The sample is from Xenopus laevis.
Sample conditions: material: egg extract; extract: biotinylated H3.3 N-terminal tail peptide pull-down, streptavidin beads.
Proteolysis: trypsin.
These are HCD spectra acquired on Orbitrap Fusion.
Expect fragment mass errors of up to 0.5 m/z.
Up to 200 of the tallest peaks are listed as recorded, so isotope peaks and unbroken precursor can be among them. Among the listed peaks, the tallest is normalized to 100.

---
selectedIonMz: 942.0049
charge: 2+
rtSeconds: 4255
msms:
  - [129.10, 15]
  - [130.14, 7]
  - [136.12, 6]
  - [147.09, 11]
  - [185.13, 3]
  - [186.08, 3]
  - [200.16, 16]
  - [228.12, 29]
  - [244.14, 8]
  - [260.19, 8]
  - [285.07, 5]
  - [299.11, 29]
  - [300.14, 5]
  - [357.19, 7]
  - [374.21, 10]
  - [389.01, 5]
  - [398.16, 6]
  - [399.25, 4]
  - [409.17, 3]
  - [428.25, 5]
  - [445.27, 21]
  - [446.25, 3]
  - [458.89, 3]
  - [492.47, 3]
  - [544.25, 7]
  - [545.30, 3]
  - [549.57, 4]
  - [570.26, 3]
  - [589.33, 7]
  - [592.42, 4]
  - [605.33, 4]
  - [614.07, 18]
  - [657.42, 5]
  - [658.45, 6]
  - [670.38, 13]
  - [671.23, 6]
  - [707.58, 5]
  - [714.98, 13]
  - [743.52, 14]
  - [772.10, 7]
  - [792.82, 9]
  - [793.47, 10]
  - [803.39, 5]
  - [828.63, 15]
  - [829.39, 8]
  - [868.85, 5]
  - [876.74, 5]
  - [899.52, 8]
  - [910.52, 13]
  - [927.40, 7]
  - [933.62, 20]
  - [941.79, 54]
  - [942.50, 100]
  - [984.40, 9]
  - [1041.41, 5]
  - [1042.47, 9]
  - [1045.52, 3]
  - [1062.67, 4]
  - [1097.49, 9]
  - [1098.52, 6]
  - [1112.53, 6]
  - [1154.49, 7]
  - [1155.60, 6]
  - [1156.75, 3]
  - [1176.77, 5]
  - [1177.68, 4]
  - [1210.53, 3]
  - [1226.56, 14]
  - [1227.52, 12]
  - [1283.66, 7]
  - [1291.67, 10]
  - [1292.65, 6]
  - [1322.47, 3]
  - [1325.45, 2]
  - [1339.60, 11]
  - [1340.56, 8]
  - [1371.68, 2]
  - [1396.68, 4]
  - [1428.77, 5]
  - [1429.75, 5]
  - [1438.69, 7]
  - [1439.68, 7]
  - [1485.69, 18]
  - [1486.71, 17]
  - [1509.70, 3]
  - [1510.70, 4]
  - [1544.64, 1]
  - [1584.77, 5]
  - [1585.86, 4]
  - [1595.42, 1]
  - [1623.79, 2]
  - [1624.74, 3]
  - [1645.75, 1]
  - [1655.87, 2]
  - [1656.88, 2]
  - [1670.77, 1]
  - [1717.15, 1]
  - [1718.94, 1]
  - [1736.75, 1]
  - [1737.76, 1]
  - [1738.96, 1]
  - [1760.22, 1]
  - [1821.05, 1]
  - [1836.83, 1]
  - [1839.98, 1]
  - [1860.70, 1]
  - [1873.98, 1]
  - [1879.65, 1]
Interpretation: NLAVGHDNYIELVANLK, 0.99
Modifications: none
Theoretical neutral mass: 1881.9949 Da
Precursor mass error: +0.2 ppm
Matched intensity: 53%
Cleavages seen: 15 of 16
Observed mass: 1881.995 Da
Stretches of unproven order: N1-L2
Assigned peaks: 147.09 (y1), 260.19 (y2), 374.21 (y3), 445.27 (y4), 544.25 (y5), 657.42 (y6), 899.52 (y8), 1062.67 (y9), 1176.77 (y10), 589.33 (y10++), 1291.67 (y11), 1428.77 (y12), 714.98 (y12++), 1485.69 (y13), 743.52 (y13++), 1584.77 (y14), 792.82 (y14++), 1655.87 (y15), 828.63 (y15++), 228.12 (b2), 299.11 (b3), 398.16 (b4), 592.42 (b6), 984.40 (b9), 1097.49 (b10), 1226.56 (b11), 1339.60 (b12), 670.38 (b12++), 1438.69 (b13), 1509.70 (b14), 1623.79 (b15), 1736.75 (b16), 129.10 (y1-H2O), 357.19 (y3-NH3), 428.25 (y4-NH3), 1045.52 (y9-NH3), 803.39 (b8-H2O), 1718.94 (b16-H2O), 200.16 (a2), 136.12 (immonium Y), 446.25 (y4 iso1), 1098.52 (b10 iso1), 1177.68 (y10 iso1), 1227.52 (b11 iso1), 1292.65 (y11 iso1), 1340.56 (b12 iso1), 1429.75 (y12 iso1), 1439.68 (b13 iso1), 1486.71 (y13 iso1), 1585.86 (y14 iso1), 1737.76 (b16 iso1)